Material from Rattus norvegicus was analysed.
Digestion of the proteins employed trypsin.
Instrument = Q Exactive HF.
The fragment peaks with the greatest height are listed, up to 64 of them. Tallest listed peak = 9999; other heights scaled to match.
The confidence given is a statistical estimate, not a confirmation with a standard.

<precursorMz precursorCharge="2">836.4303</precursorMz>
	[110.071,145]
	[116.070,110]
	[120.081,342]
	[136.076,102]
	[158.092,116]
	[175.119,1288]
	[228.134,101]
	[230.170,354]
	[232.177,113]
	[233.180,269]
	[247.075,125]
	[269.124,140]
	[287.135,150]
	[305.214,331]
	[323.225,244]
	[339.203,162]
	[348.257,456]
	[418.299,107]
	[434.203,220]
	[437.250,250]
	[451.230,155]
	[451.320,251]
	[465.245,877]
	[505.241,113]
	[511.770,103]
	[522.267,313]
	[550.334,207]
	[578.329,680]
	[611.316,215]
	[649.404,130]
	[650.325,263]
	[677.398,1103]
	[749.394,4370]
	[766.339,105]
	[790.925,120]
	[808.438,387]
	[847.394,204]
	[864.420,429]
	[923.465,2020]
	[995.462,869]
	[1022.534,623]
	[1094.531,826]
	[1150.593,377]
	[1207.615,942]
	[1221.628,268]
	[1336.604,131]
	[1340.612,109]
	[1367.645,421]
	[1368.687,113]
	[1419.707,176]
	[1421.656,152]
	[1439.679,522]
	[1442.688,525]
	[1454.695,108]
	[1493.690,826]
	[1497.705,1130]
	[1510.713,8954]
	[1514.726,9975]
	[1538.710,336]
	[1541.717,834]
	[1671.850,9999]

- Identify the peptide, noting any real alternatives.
    (tmtpro)-C(cam)LVMDVQAFER (99%)

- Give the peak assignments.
  120.08 → immonium F
158.09 → y1-17
175.12 → y1
287.14 → y2-17
305.21 → tag ion
434.20 → y3-17
437.25 → a1
451.23 → y3
465.25 → b1
505.24 → y4-17
522.27 → y4
550.33 → a2
578.33 → b2
649.40 → a3
650.33 → y5
677.40 → b3
749.39 → y6
808.44 → b4
847.39 → y7-17
864.42 → y7
923.47 → b5
995.46 → y8
1022.53 → b6
1094.53 → y9
1150.59 → b7
1207.62 → y10
1221.63 → b8
1368.69 → b9
1671.85 → p

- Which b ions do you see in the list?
  b1, b2, b3, b4, b5, b6, b7, b8 and b9.

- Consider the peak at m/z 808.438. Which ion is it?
  m/z 808.438 is identified as b4, representing the first 4 residues (CLVM), charge 1+.